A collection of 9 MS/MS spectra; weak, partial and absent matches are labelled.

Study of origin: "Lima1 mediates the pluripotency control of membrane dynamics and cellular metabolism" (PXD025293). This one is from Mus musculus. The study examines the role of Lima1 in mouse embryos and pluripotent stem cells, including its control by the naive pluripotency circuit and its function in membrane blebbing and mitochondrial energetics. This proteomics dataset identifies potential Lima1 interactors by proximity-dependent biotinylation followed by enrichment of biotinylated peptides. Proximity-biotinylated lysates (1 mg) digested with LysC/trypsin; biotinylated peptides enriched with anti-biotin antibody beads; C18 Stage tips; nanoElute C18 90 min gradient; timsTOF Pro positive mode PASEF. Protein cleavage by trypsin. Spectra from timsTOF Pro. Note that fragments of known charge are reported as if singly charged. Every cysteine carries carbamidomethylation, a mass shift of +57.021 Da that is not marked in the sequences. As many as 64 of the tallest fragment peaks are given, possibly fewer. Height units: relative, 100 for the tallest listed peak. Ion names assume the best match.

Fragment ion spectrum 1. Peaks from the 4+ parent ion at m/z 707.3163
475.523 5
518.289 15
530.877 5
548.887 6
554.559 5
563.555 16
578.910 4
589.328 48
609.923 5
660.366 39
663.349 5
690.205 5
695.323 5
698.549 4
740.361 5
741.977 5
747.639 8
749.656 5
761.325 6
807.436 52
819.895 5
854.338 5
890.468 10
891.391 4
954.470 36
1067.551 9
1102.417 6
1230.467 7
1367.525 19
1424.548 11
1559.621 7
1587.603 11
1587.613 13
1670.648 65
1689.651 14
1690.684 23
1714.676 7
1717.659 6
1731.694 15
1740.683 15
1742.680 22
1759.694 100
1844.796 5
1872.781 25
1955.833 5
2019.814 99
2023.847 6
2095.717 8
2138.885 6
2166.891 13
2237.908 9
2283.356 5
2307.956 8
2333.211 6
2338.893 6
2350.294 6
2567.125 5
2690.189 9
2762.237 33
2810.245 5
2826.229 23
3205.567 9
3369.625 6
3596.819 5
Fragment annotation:
518.289,y5
589.328,y6 +A
660.366,y7 +A
807.436,y8 +F
954.470,y9 +M[+15.9949]
1067.551,y10 +L
1230.467,b11
1367.525,b12 +H
1424.548,b13 +G
475.523,b13+++
1587.613,b14 +Y
563.555,b15+++ +T
1759.694,b16 +A
1872.781,b17 +L
2019.814,b18 +M[+15.9949]
2166.891,b19 +F
2237.908,b20 +A
890.468,y9-CH4SO
1670.648,b15-H2O
1742.680,b16-NH3
1559.621,a14
1731.694,a16
2138.885,a19
2826.229,prec
Ranked matches:
- HGADASCHQHEHGYTALM[+15.9949]FAALSGNK	90%
Species: Mus musculus; Neutral mass: 2825.236 Da; Order not fixed by the main ion series: H1-E11, L22-K26

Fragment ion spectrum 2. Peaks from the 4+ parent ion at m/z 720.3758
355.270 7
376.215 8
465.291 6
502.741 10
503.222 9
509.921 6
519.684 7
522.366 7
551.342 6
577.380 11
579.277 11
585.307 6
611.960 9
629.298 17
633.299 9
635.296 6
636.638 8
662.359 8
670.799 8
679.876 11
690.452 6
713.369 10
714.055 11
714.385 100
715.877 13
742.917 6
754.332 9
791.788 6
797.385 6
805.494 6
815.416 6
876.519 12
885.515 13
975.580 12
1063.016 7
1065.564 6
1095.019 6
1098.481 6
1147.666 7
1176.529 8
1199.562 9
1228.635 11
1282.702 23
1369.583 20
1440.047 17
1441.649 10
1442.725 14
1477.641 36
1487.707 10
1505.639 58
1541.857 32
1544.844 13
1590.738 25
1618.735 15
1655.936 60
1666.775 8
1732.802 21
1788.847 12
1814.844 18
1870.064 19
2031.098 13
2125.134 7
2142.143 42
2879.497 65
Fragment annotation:
577.380,y5
690.452,y6 +L
805.494,y7 +D
876.519,y8 +A
975.580,y9 +V
1147.666,y11 +TA
1505.639,b12
1618.735,b13 +L
635.296,b16+++ +ITA
1095.019,b19++ +VAD
2031.098,y19-NH3
1176.529,b10-CH4SO
1441.649,b12-CH4SO
1814.844,b15-H2O
1477.641,a12
1590.738,a13
715.877,prec-H2O++++
Ranked matches:
- RFDHM[+15.9949]QQHSGQHLITAVADLLFGLK	90%
Neutral mass: 2877.474 Da; Order not fixed by the main ion series: R1-H12, T15-A16, L21-K25

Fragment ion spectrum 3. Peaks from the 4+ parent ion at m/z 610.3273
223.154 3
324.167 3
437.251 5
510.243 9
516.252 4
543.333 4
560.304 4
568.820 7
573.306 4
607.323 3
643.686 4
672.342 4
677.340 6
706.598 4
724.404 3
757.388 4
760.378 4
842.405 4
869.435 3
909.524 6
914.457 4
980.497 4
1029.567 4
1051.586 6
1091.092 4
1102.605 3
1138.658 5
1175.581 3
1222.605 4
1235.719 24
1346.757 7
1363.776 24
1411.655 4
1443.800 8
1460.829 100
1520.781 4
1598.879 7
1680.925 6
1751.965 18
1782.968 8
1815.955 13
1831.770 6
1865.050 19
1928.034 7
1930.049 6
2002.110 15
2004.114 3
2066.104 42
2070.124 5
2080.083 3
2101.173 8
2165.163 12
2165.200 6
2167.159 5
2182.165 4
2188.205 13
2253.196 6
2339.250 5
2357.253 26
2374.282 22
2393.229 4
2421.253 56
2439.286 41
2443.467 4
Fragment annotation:
909.524,y7
1235.719,y10 +VNI
1363.776,y11 +Q
1460.829,y12 +P
1815.955,y15 +AM[+15.9949]H
643.686,y16+++ +I
2066.104,y17 +H
2165.163,y18 +V
510.243,b4
543.333,y4-NH3
1346.757,y11-NH3
1443.800,y12-NH3
1680.925,y14-CH4SO
1751.965,y15-CH4SO
1865.050,y16-CH4SO
2002.110,y17-CH4SO
2101.173,y18-CH4SO
2188.205,y19-CH4SO
914.457,b8-CH4SO
324.167,SVH internal
437.251,SVHI internal
Ranked matches:
- WSVHIAM[+15.9949]HPQVNIYSVTRKR	90%
Species: Mus musculus; Neutral mass: 2437.280 Da; Order not fixed by the main ion series: W1-S2, A6-H8, V11-I13, Y14-R20

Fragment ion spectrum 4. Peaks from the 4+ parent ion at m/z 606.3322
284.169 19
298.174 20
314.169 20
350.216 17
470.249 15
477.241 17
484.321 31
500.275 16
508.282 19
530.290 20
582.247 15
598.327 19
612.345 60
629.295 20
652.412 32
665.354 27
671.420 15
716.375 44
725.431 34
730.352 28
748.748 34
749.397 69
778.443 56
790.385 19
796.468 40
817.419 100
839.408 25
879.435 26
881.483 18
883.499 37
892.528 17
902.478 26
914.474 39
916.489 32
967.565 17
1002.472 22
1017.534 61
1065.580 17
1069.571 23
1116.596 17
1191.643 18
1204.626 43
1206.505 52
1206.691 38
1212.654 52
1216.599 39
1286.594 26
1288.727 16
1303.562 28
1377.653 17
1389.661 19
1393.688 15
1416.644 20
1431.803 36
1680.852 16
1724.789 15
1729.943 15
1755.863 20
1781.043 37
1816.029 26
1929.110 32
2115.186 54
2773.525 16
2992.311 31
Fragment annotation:
284.169,y2 +HK
612.345,y5 +QSL
725.431,y6 +L
796.468,y7 +A
883.499,y8 +S
1069.571,y9 +W
1216.599,y10 +M[+15.9949]
350.216,b3 +VHI
1206.691,b11
778.443,y7-H2O
1680.852,b15-NH3
Ranked matches:
- VHIFKPVSVQAM[+15.9949]WSALQSLHK	90%
Species: Mus musculus; Neutral mass: 2421.300 Da; Order not fixed by the main ion series: V1-I3, F4-A11, Q17-L19, H20-K21

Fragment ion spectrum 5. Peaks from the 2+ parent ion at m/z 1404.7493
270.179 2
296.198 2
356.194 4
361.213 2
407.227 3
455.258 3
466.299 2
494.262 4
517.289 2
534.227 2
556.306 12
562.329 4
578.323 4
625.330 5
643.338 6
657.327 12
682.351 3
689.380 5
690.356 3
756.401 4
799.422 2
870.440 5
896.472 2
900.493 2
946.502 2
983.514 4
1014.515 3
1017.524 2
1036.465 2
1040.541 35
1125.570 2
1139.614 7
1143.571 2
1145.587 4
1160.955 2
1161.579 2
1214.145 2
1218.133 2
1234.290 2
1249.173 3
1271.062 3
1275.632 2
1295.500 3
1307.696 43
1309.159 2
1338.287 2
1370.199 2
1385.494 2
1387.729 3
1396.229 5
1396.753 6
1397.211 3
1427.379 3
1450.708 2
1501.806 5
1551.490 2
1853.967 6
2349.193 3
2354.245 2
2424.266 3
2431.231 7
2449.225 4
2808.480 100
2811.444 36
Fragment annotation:
407.227,y3 +M[+15.9949]LK
494.262,y4 +S
657.327,y5 +Y
756.401,y6 +V
870.440,y7 +N
983.514,y8 +L
1040.541,y9 +G
1139.614,y10 +V
1307.696,y12 +PA
2354.245,y22
455.258,b5
556.306,b6 +T
643.338,b7 +S
1014.515,b11
1161.579,b12 +F
1275.632,b13 +N
1501.806,b15 +LI
625.330,b7-H2O
682.351,b8-H2O
1143.571,b12-H2O
1396.229,prec-NH3++
2808.480,prec
270.179,VVA internal
Ranked matches:
- NVVAATSGLNSFNLIPAVGLNVYSM[+15.9949]LK	99%
Species: Mus musculus; Neutral mass: 2807.484 Da; Order not fixed by the main ion series: N1-A5, G8-S11, P16-A17, M25-K27

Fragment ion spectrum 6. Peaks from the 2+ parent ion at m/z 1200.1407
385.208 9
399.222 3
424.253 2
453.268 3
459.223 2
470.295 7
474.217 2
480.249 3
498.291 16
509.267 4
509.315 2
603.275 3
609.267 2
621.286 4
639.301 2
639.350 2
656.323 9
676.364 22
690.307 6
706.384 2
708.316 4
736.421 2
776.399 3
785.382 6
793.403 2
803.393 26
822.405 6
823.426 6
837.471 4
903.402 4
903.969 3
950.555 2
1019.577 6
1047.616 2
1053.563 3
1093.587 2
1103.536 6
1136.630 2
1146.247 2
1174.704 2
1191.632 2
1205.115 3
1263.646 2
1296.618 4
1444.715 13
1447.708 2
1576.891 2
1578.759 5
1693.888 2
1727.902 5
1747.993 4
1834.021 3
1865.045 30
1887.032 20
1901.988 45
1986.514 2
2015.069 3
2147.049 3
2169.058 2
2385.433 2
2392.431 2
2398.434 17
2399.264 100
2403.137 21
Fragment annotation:
736.421,y6
1019.577,y9 +PSV
1263.646,y11 +DE
1901.988,y16
2015.069,y17 +I
385.208,b4
498.291,b5 +I
837.471,b8 +PLE
950.555,b9 +L
1136.630,b10 +W
470.295,a5
1191.632,prec-NH3++
2399.264,prec
Ranked matches:
- VDLGIPLELWDEPSVEVTFLK	90%
Species: Mus musculus; Neutral mass: 2398.267 Da; Order not fixed by the main ion series: V1-G4, P6-E8, D11-E12, P13-V15, E16-K21

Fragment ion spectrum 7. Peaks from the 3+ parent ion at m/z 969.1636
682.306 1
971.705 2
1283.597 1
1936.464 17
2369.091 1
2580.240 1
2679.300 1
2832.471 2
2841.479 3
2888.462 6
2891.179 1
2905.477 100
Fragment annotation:
682.306,y5
1283.597,y10
2580.240,y22
2679.300,y23 +V
2905.477,prec
Ranked matches:
- ILVLVSHSQDFLNGVCTNIIHM[+15.9949]HNK	60%
Neutral mass: 2904.469 Da

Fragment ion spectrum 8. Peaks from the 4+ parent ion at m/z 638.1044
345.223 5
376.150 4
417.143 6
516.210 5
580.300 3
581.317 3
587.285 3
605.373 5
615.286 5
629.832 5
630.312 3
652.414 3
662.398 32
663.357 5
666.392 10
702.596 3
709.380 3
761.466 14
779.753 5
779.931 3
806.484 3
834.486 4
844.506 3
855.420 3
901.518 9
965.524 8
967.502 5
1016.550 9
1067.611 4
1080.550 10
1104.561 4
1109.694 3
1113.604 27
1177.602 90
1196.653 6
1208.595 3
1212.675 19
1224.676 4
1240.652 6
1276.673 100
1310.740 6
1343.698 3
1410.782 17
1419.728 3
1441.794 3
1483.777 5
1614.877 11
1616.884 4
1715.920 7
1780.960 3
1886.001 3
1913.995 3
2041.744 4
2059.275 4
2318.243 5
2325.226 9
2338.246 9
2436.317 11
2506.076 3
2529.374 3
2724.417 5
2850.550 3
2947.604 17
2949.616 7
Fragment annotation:
1067.611,y9
1196.653,y10 +E
1410.782,y12 +TL
1614.877,y14 +GF
1715.920,y15 +T
779.753,y21+++
2436.317,y22 +V
666.392,b6
834.486,b8 +PA
806.484,a8
Ranked matches:
- LVARPEPATGFTLEFRSGKVAFR	90%
Species: Mus musculus; Neutral mass: 2548.388 Da; Order not fixed by the main ion series: A3-E6, P7-A8, G10-F11, T12-L13, F15-R23

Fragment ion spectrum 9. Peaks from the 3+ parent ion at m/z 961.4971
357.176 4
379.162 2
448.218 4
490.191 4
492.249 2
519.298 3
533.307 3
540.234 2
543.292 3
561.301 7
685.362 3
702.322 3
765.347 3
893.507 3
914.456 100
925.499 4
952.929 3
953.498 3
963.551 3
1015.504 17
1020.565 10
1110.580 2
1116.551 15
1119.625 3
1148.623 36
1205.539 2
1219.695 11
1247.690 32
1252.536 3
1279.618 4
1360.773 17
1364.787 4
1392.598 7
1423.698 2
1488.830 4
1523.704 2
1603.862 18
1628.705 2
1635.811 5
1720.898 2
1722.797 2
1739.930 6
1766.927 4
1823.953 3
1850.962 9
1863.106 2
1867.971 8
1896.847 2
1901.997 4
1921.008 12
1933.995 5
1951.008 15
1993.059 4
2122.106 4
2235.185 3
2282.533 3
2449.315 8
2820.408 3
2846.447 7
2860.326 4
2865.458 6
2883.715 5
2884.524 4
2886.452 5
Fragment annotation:
914.456,y8
1015.504,y9 +T
1116.551,y10 +T
1279.618,y11 +Y
1020.565,b9
1148.623,b10 +Q
1247.690,b11 +V
1360.773,b12 +I
1488.830,b13 +Q
1603.862,b14 +D
1766.927,b15 +Y
1867.971,b16 +T
1951.008,b17-H2O
1219.695,a11
357.176,IQD internal
Ranked matches:
- CIALLHALQQVIQDYTTPPSEELSR	90%
Species: Mus musculus; Neutral mass: 2881.469 Da; Order not fixed by the main ion series: C1-Q9, P18-R25